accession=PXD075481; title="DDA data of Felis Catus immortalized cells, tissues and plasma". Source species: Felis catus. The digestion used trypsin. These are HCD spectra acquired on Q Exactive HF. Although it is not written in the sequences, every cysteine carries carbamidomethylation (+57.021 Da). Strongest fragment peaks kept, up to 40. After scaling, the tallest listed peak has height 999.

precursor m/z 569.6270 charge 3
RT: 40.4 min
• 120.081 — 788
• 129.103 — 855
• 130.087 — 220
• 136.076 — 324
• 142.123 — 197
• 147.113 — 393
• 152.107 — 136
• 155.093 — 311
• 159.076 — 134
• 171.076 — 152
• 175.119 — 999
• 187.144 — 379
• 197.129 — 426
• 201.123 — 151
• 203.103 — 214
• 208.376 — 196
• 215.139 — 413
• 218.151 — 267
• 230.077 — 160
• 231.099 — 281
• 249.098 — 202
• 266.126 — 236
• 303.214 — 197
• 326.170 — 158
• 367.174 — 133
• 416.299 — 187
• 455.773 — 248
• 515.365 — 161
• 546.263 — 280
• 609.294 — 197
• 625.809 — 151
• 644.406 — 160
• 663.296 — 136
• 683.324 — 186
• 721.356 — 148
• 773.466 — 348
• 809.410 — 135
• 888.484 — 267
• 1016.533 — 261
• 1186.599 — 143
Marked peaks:
175.119: y1
303.214: y2
416.299: y3
515.365: y4
644.406: y5
773.466: y6
888.484: y7
1016.533: y8
625.809: y10++
215.139: b2
197.129: b2-H2O
326.170: b3-H2O
187.144: a2
Leading candidate: LTELSM[+15.9949]QDEEVIKR
Match confidence: almost certain
Alternatives: -
Modifications: oxidation on M6; Error: +2.1 ppm; Measured neutral mass: 1705.859 Da; Residues whose order the peaks leave open: L1-T2, E3-L4, S5-M6